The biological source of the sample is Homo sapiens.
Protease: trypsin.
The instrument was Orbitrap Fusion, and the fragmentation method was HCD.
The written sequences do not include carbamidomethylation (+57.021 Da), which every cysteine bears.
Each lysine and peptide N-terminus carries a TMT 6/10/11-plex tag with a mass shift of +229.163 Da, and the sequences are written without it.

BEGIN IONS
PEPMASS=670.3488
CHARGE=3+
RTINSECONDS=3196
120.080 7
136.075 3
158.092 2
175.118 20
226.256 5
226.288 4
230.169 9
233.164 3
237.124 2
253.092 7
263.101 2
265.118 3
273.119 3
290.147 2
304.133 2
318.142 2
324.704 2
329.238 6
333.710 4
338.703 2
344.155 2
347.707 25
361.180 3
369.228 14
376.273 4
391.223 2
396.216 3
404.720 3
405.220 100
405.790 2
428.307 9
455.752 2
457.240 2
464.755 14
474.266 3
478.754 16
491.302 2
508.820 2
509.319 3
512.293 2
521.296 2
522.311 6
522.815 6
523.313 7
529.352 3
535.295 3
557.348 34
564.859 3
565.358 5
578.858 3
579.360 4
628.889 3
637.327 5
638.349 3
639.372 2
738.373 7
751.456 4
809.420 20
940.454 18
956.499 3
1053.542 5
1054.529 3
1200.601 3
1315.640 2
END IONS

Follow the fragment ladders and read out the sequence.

The precursor at m/z 670.3488 with charge 3+ has a neutral mass of 2008.025 Da.

y series, C-terminal residue first, counted from water plus a proton (19.018):
y1 175.118: +156.100 = R
y2 290.147: +115.029 = D
y3 361.180: +71.033 = A
y4 474.266: +113.086 = L/I
y5 637.327: +163.061 = Y
y6 738.373: +101.046 = T
y8 940.454: +202.081 = a gap consistent with A + M, or T + T
y9 1053.542: +113.088 = L/I
y10 1200.601: +147.059 = F
y11 1315.640: +115.039 = D
Subtract the last y ion from the whole peptide (MH+): 693.39 = a gap (residues unknown)

We read the b series from the N-terminus, starting from a proton (1.007):
b1 329.238: +328.231 = V with the terminal +229.16
b2 428.307: +99.069 = V
b3 557.348: +129.041 = E
b 956.499: +399.151 = a gap (residues unknown)

Across the two ladders, b 557.348 to the complement of y 1315.640: 137.05 = H

From these steps alone: VVEHDFL{202.081}TYLADR. L = Leu or Ile.

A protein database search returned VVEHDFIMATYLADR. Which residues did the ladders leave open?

202.081 Da is MA, whose residues add up to 202.078.
Its calculated mass is 2008.029 Da, and the precursor gives 2008.025.

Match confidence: 99%
Fragment assignments: 120.080 = imm(F) | 136.075 = imm(Y) | 158.092 = y1-NH3 | 175.118 = y1 | 230.169 = intact tag | 237.124 = int(TY-CO) | 253.092 = int(HD) | 263.101 = int(DF) | 265.118 = int(TY) | 273.119 = y2-NH3 | 290.147 = y2 | 304.133 = int(MAT) | 329.238 = b1 | 338.703 = b4-H2O++ | 344.155 = y3-NH3 | 347.707 = b4++ | 361.180 = y3 | 396.216 = b5-H2O++ | 405.220 = b5++ | 428.307 = b2 | 457.240 = y4-NH3 | 474.266 = y4 | 478.754 = b6++ | 529.352 = a3 | 535.295 = b7++ | 557.348 = b3 | 637.327 = y5 | 738.373 = y6 | 940.454 = y8 | 956.499 = b6 | 1053.542 = y9 | 1200.601 = y10 | 1315.640 = y11